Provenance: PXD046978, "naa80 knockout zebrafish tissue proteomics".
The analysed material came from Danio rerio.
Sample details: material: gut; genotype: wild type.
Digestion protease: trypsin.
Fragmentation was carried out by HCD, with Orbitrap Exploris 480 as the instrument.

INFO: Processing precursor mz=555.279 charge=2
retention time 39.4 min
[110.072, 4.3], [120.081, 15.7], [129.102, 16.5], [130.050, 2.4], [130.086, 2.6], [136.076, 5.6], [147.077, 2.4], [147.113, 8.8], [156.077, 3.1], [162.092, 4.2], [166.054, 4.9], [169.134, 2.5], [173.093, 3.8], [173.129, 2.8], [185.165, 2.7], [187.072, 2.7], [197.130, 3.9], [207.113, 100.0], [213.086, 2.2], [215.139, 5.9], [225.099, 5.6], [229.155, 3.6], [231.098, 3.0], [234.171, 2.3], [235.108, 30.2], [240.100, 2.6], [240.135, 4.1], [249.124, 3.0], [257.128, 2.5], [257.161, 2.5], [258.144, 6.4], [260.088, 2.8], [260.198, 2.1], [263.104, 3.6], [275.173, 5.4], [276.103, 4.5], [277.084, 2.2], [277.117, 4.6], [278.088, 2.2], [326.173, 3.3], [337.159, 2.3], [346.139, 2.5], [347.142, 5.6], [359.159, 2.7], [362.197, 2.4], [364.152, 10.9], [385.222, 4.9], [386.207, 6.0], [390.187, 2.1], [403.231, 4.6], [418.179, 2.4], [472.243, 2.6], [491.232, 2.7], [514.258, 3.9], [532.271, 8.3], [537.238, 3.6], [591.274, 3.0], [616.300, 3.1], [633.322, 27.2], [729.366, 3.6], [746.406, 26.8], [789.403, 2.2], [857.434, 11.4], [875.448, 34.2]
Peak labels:
y1: 147.113
y2: 275.173
y3: 403.231
y4: 532.271
y5: 633.322
y6: 746.406
y7: 875.448
b2: 235.108
b3: 364.152
y1-H2O: 129.102
y1-NH3: 130.086
y2-H2O: 257.161
y2-NH3: 258.144
y3-H2O: 385.222
y3-NH3: 386.207
y4-H2O: 514.258
y5-NH3: 616.300
y7-H2O: 857.434
b3-H2O: 346.139
a2: 207.113
internal LT-H2O: 197.130
internal TE-H2O: 213.086
internal LT: 215.139
internal TE: 231.098
internal FE-CO: 249.124
internal FE: 277.117
internal TEQ: 359.159
internal LTEQ: 472.243
imm. F: 120.081
Proposed peptide: SFELTEQQK
Confidence: 99%
Chemical formula: C48H76N12O18
Bonds covered: 7 of 8
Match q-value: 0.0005
Protein match: Medium-chain specific acyl-CoA dehydrogenase, mitochondrial (acadm, A2CG95)
Position in protein: 43-51
Peptide ends: one end was not made by the enzyme